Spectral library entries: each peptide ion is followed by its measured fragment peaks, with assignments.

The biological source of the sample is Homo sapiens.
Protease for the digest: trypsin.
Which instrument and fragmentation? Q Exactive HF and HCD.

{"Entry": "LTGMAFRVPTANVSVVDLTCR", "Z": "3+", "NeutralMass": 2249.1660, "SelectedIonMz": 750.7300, "mz_array": [101.0717, 104.0531, 110.0717, 120.0814, 129.1026, 136.0760, 142.1232, 143.1181, 147.1134, 157.1343, 159.0769, 159.0923, 171.1131, 173.1289, 175.1196, 187.0716, 187.1446, 197.1286, 201.1240, 213.0871, 215.1399, 254.1498, 258.1084, 272.1624, 284.1237, 284.1716, 286.1399, 287.1389, 303.0801, 343.1975, 355.2083, 357.1763, 371.1931, 492.2609, 605.3516, 607.2862, 630.3312, 706.3561, 737.8874, 738.3856, 805.4233, 807.4178, 875.4398, 876.4684, 888.9796, 892.4575, 912.0411, 920.4994, 923.4293, 924.4966, 956.5603, 991.5286, 1018.5270, 1030.5914, 1054.4558, 1060.5497, 1069.0563, 1078.5677, 1145.6133, 1146.5945, 1191.6426, 1259.6509, 1354.6156, 1377.7090], "intensity_array": [14, 19, 24, 27, 21, 43, 13, 65, 17, 12, 15, 10, 53, 12, 19, 21, 38, 11, 14, 18, 35, 25, 35, 14, 21, 12, 48, 13, 13, 11, 12, 13, 18, 45, 15, 26, 11, 56, 26, 42, 32, 34, 15, 17, 20, 100, 13, 25, 11, 32, 40, 33, 74, 19, 16, 11, 21, 41, 13, 11, 22, 20, 15, 12], "ion": ["", "M immonium", "", "F immonium", "", "", "", "", "", "", "internal TG", "", "", "", "y1", "", "a2", "b2-H2O", "", "", "b2", "b3-H2O", "", "b3", "", "", "", "", "", "", "", "", "", "y4", "", "y5", "b12++", "y6", "", "", "y7", "", "y8-NH3", "b8", "y16++", "y8", "", "", "", "y17++", "", "y9", "y19++", "", "", "y20-NH3++", "y20++", "", "b11", "", "", "b12", "", ""]}
Conf.: 99%